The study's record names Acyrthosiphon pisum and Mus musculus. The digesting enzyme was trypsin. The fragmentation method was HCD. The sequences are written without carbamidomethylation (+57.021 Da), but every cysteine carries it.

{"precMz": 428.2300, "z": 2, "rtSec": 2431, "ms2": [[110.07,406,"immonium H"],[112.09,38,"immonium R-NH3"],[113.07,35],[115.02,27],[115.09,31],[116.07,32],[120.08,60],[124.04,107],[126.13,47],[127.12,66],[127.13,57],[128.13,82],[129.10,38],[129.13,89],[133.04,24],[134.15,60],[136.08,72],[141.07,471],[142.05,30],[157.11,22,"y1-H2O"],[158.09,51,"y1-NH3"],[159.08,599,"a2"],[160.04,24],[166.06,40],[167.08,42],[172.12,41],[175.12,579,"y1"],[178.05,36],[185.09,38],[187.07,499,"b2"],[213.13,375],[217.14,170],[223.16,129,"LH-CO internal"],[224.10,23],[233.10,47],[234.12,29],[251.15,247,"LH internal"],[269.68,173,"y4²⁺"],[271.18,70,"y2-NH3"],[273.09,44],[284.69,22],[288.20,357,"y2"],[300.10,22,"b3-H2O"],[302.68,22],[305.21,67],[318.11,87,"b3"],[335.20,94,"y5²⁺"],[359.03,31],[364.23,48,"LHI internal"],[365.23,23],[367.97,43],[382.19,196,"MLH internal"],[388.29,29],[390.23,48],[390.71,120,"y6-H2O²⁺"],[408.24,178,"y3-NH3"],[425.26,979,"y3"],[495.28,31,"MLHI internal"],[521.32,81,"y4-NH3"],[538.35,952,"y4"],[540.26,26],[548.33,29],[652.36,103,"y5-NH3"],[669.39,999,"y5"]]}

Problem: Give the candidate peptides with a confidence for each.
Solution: {"GEMLHIR": "near certain"}

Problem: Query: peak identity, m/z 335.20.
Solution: The peak at m/z 335.20 belongs to y5²⁺, i.e. the last 5 residues (MLHIR), charge 2+.